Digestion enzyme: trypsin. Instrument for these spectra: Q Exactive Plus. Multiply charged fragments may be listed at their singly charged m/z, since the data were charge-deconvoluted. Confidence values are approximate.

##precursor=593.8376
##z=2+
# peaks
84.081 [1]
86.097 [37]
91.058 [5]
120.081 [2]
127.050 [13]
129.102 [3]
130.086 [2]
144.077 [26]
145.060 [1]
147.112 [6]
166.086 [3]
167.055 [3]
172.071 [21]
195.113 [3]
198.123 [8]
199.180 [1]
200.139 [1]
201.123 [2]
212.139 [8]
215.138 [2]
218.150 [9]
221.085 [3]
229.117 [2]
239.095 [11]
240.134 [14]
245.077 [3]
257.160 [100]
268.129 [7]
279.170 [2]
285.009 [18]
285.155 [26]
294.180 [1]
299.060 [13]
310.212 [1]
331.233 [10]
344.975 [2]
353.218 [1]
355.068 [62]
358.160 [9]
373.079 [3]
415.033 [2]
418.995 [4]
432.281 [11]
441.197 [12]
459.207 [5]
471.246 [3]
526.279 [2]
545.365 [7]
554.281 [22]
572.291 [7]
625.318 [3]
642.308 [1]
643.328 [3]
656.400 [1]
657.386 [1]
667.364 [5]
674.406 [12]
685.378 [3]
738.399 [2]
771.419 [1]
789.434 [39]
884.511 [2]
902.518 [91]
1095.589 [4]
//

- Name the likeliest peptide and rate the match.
  (cam)-NIIDELTIAK
Reliability: strong

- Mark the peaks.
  {"257.160": "a2", "902.518": "y8", "789.434": "y7", "86.097": "imm. L/I", "144.077": "a1", "285.155": "b2", "172.071": "b1", "674.406": "y6", "432.281": "y4", "331.233": "y3", "218.150": "y2", "358.160": "int IDE", "545.365": "y5", "268.129": "b2-NH3", "147.112": "y1", "459.207": "int DELT", "471.246": "int IIDE", "129.102": "y1-H2O", "245.077": "int DE", "229.117": "int ID", "215.138": "int LT", "201.123": "y2-NH3", "884.511": "y8-H2O", "130.086": "y1-NH3", "771.419": "y7-H2O", "656.400": "y6-H2O", "84.081": "imm. K-NH3", "200.139": "y2-H2O", "657.386": "y6-NH3", "642.308": "b5"}

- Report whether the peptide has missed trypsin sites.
  None.

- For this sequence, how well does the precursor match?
  The theoretical m/z is 593.8375, which gives an error of +0.1 ppm.

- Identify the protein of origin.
  Dipeptidyl-peptidase (SAMN05444388_103407, A0A1M5LBB3), residues 705 to 714.